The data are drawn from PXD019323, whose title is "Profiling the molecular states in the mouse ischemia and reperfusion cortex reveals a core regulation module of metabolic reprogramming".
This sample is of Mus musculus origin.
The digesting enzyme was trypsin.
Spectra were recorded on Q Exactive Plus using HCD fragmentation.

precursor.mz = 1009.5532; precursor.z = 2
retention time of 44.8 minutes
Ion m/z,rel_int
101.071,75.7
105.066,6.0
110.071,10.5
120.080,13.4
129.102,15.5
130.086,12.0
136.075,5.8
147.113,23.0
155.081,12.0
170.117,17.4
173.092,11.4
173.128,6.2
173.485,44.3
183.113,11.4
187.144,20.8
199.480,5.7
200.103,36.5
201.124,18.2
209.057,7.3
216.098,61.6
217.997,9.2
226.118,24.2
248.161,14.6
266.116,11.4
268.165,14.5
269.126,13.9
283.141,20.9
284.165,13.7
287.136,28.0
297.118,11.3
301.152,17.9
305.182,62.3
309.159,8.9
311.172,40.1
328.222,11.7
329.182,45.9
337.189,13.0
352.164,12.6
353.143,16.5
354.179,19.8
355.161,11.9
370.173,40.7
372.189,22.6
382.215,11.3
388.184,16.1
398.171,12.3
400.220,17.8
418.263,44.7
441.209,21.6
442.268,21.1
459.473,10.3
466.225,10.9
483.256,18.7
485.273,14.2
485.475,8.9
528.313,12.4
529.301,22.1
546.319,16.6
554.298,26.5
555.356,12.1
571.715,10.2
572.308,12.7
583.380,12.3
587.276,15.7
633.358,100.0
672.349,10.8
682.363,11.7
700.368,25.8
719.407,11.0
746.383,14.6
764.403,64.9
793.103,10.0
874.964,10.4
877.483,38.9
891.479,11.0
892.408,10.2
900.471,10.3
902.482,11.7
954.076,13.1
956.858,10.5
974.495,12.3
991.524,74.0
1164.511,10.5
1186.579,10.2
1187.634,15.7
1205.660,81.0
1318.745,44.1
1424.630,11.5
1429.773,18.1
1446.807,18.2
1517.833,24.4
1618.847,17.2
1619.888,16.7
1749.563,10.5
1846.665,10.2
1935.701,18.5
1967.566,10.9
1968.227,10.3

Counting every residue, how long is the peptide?
Peptide length = 18 residues.

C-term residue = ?
Lysine (K)

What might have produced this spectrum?
ISQATAQIK[hydroxyisobutyryl]NLMSQLGTK [90%]

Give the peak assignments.
immonium Q (101.071), y1-H2O+ (129.102), y1-NH3+ (130.086), y1+ (147.113), AT-H2O internal (155.081), AT internal (173.092), a2+ (173.128), b2-H2O+ (183.113), QA internal (200.103), b2+ (201.124), SQ internal (216.098), y2+ (248.161), SQA-H2O internal (269.126), QAT-H2O internal (283.141), SQA internal (287.136), QAT internal (301.152), y3+ (305.182), b3-H2O+ (311.172), IK[hydroxyisobutyryl] internal (328.222), b3+ (329.182), QATA internal (372.189), b4-H2O+ (382.215), SQAT internal (388.184), b4+ (400.220), y4+ (418.263), IK[hydroxyisobutyryl]N internal (442.268), b5-H2O+ (483.256), y5-H2O+ (528.313), y5-NH3+ (529.301), y5+ (546.319), b6-H2O+ (554.298), b6+ (572.308), y6+ (633.358), b7-H2O+ (682.363), b7+ (700.368), y7-H2O+ (746.383), y7+ (764.403), y8+ (877.483), y9-NH3+ (974.495), y9+ (991.524), y10-H2O+ (1187.634), y10+ (1205.660), y11+ (1318.745), y12-NH3+ (1429.773), y12+ (1446.807), y13+ (1517.833)

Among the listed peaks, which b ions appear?
b2, b3, b4, b6 and b7.